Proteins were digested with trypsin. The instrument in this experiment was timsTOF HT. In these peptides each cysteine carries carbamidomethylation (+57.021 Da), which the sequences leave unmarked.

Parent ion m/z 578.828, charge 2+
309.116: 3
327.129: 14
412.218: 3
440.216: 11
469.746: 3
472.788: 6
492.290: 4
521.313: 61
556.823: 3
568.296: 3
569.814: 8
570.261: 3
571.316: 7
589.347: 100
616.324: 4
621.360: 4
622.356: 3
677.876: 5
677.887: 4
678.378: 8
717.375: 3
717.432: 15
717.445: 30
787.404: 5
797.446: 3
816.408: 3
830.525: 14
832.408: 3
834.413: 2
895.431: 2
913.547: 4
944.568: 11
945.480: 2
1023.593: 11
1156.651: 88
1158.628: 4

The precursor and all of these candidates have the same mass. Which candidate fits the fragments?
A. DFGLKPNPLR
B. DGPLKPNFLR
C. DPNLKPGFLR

Candidate C: DPNLKPGFLR.

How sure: confident
Labelled peaks: b3-H2O = 309.116, b3 = 327.129, a4 = 412.218, b4 = 440.216, y8 2+ = 472.788, y4 = 492.290, y9 2+ = 521.313, y5 = 589.347, y6 = 717.445, y7 = 830.525, y8 = 944.568, precursor = 1156.651